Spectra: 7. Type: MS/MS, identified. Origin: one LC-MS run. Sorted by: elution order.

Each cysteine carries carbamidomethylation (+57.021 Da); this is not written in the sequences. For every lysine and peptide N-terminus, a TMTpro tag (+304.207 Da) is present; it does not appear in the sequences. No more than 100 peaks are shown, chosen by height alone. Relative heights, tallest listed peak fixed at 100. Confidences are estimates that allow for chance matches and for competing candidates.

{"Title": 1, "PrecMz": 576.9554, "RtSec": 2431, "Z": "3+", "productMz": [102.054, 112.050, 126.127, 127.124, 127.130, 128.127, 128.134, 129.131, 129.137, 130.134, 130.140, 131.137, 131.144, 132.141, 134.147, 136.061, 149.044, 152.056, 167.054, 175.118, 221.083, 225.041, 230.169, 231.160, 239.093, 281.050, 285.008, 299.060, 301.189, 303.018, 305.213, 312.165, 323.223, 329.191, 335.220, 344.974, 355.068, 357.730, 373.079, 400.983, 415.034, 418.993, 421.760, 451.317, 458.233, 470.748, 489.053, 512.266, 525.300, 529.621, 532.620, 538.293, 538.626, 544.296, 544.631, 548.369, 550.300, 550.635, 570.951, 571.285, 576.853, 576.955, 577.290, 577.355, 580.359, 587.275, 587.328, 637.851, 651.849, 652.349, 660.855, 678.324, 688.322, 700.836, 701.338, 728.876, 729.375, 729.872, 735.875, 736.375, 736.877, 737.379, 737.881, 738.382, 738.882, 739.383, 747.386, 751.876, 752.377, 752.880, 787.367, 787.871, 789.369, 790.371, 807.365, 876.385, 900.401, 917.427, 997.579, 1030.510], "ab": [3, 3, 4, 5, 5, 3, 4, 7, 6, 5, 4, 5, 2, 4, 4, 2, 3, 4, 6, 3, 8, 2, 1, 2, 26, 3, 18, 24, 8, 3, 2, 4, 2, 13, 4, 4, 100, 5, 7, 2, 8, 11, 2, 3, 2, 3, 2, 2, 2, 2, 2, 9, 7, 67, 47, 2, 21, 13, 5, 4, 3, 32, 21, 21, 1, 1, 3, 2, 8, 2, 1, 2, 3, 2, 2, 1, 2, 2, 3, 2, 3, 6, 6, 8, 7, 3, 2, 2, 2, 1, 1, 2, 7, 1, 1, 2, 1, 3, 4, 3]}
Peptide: RAS(+79.97)LQTTEEPGR
Confidence: firm
Cleavages seen: 9 of 11
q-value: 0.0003
Order not fixed by the main ion series: A2-S3, P10-G11
Assigned peaks: 102.054: imm E, 126.127: tag reporter, 127.124: tag reporter, 127.130: tag reporter, 128.127: tag reporter, 128.134: tag reporter, 129.131: tag reporter, 129.137: tag reporter, 130.134: tag reporter, 130.140: tag reporter, 131.137: tag reporter, 131.144: tag reporter, 132.141: tag reporter, 134.147: tag reporter, 175.118: y1, 231.160: b1++, 301.189: b3-H3PO4++, 305.213: intact tag, 312.165: y3-NH3, 329.191: y3, 357.730: b4-H3PO4++, 421.760: b5-H3PO4++, 458.233: y4, 470.748: b5++, 512.266: b6-H2O++, 544.296: parent-H3PO4+++, 544.631: parent-H3PO4+++ iso1, 570.951: parent-H2O+++, 571.285: parent-H2O+++ iso1, 576.955: parent+++, 577.290: parent+++ iso1, 587.275: y5, 587.328: b8-H3PO4++, 651.849: b9-H3PO4++, 652.349: b9-H3PO4++ iso1, 688.322: y6, 700.836: b9++, 701.338: b9++ iso1, 789.369: y7, 790.371: y7 iso1, 900.401: y8-NH3, 917.427: y8, 1030.510: y9

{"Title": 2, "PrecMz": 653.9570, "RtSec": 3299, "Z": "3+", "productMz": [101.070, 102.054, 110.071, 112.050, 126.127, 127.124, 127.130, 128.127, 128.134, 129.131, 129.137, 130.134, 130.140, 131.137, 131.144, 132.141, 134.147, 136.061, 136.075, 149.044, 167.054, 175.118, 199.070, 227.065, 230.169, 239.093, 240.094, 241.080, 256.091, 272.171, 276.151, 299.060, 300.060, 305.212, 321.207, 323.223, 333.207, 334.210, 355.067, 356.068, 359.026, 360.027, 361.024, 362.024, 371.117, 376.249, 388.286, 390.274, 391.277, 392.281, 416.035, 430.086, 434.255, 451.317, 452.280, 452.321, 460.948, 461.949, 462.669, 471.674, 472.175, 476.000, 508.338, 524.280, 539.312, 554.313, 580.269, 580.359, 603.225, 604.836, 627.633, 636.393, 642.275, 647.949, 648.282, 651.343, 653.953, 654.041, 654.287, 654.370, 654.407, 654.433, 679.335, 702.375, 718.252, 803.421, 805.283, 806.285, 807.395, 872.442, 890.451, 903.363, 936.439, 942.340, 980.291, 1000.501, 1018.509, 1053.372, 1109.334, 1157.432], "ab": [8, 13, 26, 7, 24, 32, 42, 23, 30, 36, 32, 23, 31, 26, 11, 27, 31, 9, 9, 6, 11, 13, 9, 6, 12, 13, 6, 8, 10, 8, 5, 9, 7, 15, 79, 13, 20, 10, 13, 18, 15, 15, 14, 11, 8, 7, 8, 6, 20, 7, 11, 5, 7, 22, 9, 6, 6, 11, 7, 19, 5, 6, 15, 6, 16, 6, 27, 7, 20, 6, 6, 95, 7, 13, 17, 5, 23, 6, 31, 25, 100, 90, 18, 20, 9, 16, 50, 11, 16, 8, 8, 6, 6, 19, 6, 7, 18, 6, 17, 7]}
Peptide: FSYTSQHSDY(+79.97)GQR
Confidence: firm
Cleavages seen: 10 of 12
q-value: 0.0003
Order not fixed by the main ion series: Y10-Q12
Assigned peaks: 101.070: imm Q, 110.071: imm H, 126.127: tag reporter, 127.124: tag reporter, 127.130: tag reporter, 128.127: tag reporter, 128.134: tag reporter, 129.131: tag reporter, 129.137: tag reporter, 130.134: tag reporter, 130.140: tag reporter, 131.137: tag reporter, 131.144: tag reporter, 132.141: tag reporter, 134.147: tag reporter, 136.075: imm Y, 175.118: y1, 305.212: intact tag, 452.280: b1, 462.669: y7-H2O++, 471.674: y7++, 472.175: y7++ iso1, 539.312: b2, 603.225: y4, 647.949: parent-H2O+++, 648.282: parent-H2O+++ iso1, 653.953: parent+++, 654.287: parent+++ iso1, 702.375: b3, 718.252: y5, 803.421: b4, 805.283: y6, 806.285: y6 iso1, 872.442: b5-H2O, 890.451: b5, 942.340: y7, 1000.501: b6-H2O, 1018.509: b6, 1053.372: y8-NH3, 1157.432: y9

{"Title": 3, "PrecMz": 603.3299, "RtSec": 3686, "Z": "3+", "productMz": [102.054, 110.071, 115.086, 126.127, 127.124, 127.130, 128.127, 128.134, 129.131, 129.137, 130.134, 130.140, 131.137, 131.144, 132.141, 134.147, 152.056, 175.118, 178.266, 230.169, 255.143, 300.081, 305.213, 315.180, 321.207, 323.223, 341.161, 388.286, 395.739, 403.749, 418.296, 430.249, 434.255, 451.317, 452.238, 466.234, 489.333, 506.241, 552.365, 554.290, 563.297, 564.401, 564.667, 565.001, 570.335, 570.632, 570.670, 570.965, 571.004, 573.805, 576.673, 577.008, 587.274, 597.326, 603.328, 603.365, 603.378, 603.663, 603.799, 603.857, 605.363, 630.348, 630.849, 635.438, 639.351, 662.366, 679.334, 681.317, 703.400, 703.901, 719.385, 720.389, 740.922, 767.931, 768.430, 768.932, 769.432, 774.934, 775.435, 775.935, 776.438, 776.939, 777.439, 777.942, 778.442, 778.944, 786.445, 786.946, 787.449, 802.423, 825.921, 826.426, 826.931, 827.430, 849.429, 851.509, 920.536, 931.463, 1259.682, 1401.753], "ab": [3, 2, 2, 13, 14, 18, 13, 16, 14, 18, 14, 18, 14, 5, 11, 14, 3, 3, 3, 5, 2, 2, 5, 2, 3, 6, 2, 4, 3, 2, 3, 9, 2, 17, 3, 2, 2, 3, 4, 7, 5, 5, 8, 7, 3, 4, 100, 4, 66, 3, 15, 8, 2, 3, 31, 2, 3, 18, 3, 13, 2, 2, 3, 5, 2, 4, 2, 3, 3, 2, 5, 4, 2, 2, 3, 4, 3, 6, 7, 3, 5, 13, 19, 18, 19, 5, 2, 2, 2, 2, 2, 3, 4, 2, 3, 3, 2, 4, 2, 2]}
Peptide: VRTES(+79.97)SEALK
Confidence: firm
Cleavages seen: 5 of 9
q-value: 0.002
Order not fixed by the main ion series: V1-E4, S6-E7
Assigned peaks: 102.054: imm E, 126.127: tag reporter, 127.124: tag reporter, 127.130: tag reporter, 128.127: tag reporter, 128.134: tag reporter, 129.131: tag reporter, 129.137: tag reporter, 130.134: tag reporter, 130.140: tag reporter, 131.137: tag reporter, 131.144: tag reporter, 132.141: tag reporter, 134.147: tag reporter, 305.213: intact tag, 395.739: b4++, 430.249: b5-H3PO4++, 451.317: y1, 564.401: y2, 570.670: parent-H3PO4+++, 571.004: parent-H3PO4+++ iso1, 573.805: b8-H3PO4++, 587.274: b7++, 597.326: parent-H2O+++, 603.328: parent+++, 603.663: parent+++ iso1, 630.348: b9-H3PO4++, 630.849: b9-H3PO4++ iso1, 635.438: y3, 679.334: b9++, 851.509: y5, 920.536: y6-H3PO4, 1259.682: b9-H3PO4

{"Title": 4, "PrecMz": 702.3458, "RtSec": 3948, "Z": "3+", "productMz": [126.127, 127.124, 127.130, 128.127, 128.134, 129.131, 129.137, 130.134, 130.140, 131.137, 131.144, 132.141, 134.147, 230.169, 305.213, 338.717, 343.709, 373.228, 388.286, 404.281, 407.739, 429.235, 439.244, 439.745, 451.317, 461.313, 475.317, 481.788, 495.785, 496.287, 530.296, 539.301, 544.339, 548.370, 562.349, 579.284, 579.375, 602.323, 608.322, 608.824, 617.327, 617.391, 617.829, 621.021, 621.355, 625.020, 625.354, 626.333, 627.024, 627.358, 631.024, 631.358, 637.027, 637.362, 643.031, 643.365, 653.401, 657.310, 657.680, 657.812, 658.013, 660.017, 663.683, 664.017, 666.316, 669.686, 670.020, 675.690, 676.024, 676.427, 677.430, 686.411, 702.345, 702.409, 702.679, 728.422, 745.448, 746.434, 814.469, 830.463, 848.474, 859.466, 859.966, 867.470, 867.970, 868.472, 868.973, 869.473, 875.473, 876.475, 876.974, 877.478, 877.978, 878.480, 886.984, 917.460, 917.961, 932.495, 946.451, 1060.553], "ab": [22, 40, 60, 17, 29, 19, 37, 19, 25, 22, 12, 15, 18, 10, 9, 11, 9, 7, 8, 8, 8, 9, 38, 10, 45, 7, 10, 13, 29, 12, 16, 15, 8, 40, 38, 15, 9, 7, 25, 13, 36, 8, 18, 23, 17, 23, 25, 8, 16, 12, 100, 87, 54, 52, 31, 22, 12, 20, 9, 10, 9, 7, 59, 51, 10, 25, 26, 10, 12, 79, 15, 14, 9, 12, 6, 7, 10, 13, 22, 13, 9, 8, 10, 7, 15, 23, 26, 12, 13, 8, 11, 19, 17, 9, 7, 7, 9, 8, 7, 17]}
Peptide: RYPSS(+79.97)ISSS(+79.97)PQK
Confidence: good
Cleavages seen: 4 of 11
Order not fixed by the main ion series: Y2-S9
Assigned peaks: 126.127: tag reporter, 127.124: tag reporter, 127.130: tag reporter, 128.127: tag reporter, 128.134: tag reporter, 129.131: tag reporter, 129.137: tag reporter, 130.134: tag reporter, 130.140: tag reporter, 131.137: tag reporter, 131.144: tag reporter, 132.141: tag reporter, 134.147: tag reporter, 305.213: intact tag, 338.717: y3++, 373.228: y4-H3PO4++, 439.244: b5-H3PO4++, 439.745: b5-H3PO4++ iso1, 451.317: y1, 461.313: b1, 495.785: b6-H3PO4++, 496.287: b6-H3PO4++ iso1, 539.301: b7-H3PO4++, 562.349: y2-NH3, 579.284: b7-H2O++, 579.375: y2, 666.316: b9-H3PO4++, 669.686: parent-H3PO4+++, 670.020: parent-H3PO4+++ iso1, 676.427: y3, 677.430: y3 iso1, 702.345: parent+++, 702.679: parent+++ iso1, 745.448: y4-H3PO4, 877.478: b5-H3PO4, 878.480: b5-H3PO4 iso1

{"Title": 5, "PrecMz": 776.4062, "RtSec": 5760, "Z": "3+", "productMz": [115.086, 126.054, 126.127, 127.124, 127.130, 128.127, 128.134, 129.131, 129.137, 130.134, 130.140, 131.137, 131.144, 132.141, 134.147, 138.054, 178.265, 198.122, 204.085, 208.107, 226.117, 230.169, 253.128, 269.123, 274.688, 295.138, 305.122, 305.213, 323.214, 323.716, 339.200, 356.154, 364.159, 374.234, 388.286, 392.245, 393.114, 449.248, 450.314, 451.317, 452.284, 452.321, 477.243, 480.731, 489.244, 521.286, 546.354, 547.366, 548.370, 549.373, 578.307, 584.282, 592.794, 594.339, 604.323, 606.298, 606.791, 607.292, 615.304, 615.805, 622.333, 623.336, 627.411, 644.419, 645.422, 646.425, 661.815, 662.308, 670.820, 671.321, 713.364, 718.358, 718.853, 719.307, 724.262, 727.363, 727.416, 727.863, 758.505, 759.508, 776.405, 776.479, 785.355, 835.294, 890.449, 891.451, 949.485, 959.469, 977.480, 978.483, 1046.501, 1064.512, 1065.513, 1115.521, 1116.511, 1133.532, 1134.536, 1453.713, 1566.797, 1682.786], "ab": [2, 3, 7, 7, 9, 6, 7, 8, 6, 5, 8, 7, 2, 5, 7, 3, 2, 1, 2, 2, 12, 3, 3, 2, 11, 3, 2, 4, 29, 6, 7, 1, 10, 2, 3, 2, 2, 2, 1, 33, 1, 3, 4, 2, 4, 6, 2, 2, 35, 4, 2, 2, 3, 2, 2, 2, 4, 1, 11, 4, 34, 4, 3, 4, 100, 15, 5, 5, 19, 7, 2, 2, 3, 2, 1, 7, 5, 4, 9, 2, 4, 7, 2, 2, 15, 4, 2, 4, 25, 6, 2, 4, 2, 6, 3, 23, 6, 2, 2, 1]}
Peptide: SETPGNSSS(+79.97)PQLLPPK
Confidence: good
Cleavages seen: 10 of 15
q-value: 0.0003
Order not fixed by the main ion series: P4-N6, S9-L12
Assigned peaks: 126.127: tag reporter, 127.124: tag reporter, 127.130: tag reporter, 128.127: tag reporter, 128.134: tag reporter, 129.131: tag reporter, 129.137: tag reporter, 130.134: tag reporter, 130.140: tag reporter, 131.137: tag reporter, 131.144: tag reporter, 132.141: tag reporter, 134.147: tag reporter, 198.122: int. PQ-CO, 226.117: int. PQ, 269.123: int. PGN, 274.688: y2++, 305.213: intact tag, 323.214: y3++, 323.716: y3++ iso1, 339.200: int. PQL, 356.154: int. PGNS, 392.245: b1, 393.114: int. S(+79.97)PQ, 451.317: y1, 452.284: int. PQLL, 452.321: y1 iso1, 521.286: b2, 548.370: y2, 549.373: y2 iso1, 594.339: a3, 604.323: b3-H2O, 622.333: b3, 623.336: b3 iso1, 627.411: y3-H2O, 645.422: y3, 646.425: y3 iso1, 727.416: y11-H3PO4++, 758.505: y4, 759.508: y4 iso1, 776.405: parent+++, 890.449: b6, 891.451: b6 iso1, 949.485: a7, 959.469: b7-H2O, 977.480: b7, 978.483: b7 iso1, 1046.501: b8-H2O, 1064.512: b8, 1065.513: b8 iso1, 1133.532: b9-H3PO4, 1134.536: b9-H3PO4 iso1, 1682.786: b13

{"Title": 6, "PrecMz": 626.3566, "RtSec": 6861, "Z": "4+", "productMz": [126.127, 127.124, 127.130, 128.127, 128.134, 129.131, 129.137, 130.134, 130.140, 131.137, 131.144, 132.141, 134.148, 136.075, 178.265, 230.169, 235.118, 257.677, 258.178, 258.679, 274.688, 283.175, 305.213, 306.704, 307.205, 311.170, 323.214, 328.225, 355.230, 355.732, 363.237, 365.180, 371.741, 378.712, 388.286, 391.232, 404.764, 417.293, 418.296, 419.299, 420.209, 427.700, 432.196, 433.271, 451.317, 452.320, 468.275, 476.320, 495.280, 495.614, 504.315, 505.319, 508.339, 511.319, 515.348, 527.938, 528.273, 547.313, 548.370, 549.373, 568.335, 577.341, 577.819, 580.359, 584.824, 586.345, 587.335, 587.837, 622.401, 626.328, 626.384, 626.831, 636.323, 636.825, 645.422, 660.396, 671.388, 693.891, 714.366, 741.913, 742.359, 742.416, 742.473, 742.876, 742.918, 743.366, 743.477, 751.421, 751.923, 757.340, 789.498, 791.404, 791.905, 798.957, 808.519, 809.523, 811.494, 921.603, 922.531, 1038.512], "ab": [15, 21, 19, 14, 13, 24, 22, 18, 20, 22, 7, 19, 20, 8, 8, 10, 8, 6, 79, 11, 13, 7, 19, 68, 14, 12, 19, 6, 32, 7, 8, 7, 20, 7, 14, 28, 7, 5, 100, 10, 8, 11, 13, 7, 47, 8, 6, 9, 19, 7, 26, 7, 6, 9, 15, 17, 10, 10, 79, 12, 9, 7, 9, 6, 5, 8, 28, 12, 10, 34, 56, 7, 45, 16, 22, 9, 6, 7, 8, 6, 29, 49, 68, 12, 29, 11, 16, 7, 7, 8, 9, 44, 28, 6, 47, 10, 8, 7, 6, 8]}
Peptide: LPPPVIPGGVPHQS(+79.97)PPPK
Confidence: firm
Cleavages seen: 11 of 17
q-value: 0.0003
Order not fixed by the main ion series: P3-V5, G9-V10, P11-S14
Assigned peaks: 126.127: tag reporter, 127.124: tag reporter, 127.130: tag reporter, 128.127: tag reporter, 128.134: tag reporter, 129.131: tag reporter, 129.137: tag reporter, 130.134: tag reporter, 130.140: tag reporter, 131.137: tag reporter, 131.144: tag reporter, 132.141: tag reporter, 134.148: tag reporter, 235.118: int. PH, 274.688: y2++, 305.213: intact tag, 311.170: int. PGGV, 323.214: y3++, 371.741: y4++, 391.232: int. PPPV, 418.296: b1, 419.299: b1 iso1, 451.317: y1, 452.320: y1 iso1, 504.315: int. PPPVI, 505.319: int. PPPVI iso1, 515.348: b2, 527.938: y12+++, 528.273: y12+++ iso1, 548.370: y2, 549.373: y2 iso1, 587.335: y8-H3PO4++, 587.837: y8-H3PO4++ iso1, 636.323: y8++, 636.825: y8++ iso1, 645.422: y3, 693.891: y11-H3PO4++, 714.366: y10++, 742.416: y12-H3PO4++, 742.473: y4, 742.876: y11++, 742.918: y12-H3PO4++ iso1, 791.404: y12++, 791.905: y12++ iso1, 798.957: y13-H3PO4++, 808.519: b5, 809.523: b5 iso1, 811.494: y5-H3PO4, 921.603: b6

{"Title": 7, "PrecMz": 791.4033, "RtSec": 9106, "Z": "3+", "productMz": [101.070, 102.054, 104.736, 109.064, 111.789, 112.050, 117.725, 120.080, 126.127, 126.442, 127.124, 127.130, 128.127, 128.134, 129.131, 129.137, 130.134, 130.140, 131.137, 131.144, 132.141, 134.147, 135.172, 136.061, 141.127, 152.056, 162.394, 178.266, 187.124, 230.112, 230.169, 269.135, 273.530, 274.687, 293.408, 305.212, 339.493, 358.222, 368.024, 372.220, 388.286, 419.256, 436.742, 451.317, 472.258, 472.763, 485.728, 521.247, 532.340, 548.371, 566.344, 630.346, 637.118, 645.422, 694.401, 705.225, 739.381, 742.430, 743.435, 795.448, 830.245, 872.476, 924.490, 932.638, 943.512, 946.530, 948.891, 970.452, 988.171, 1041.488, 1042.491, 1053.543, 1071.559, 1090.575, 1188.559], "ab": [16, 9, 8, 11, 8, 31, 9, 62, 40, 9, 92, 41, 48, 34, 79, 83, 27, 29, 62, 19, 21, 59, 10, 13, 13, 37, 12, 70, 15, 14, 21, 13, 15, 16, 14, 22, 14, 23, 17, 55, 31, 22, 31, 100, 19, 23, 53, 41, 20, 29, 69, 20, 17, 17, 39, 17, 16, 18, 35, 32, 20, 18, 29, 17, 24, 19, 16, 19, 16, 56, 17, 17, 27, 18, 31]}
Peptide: AANS(+79.97)LEAFIFETQDK
Confidence: firm
Cleavages seen: 9 of 14
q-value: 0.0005
Order not fixed by the main ion series: A1-E6
Assigned peaks: 101.070: imm Q, 102.054: imm E, 120.080: imm F, 126.127: tag reporter, 127.124: tag reporter, 127.130: tag reporter, 128.127: tag reporter, 128.134: tag reporter, 129.131: tag reporter, 129.137: tag reporter, 130.134: tag reporter, 130.140: tag reporter, 131.137: tag reporter, 131.144: tag reporter, 132.141: tag reporter, 134.147: tag reporter, 305.212: intact tag, 451.317: y1, 566.344: y2, 630.346: b4-H3PO4, 694.401: y3, 743.435: b5-H3PO4, 795.448: y4, 872.476: b6-H3PO4, 924.490: y5, 943.512: b7-H3PO4, 970.452: b6, 1041.488: b7, 1042.491: b7 iso1, 1053.543: y6-H2O, 1071.559: y6, 1090.575: b8-H3PO4, 1188.559: b8

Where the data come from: Phosphoproteomics runs (pSer/pThr/pTyr) of TMT-labelled multiplexed samples, acquired in several TMT batches, each fractionated before LC-MS. Experimental condition: fraction: 1. Cleaved with trypsin. Fragmentation was carried out by HCD.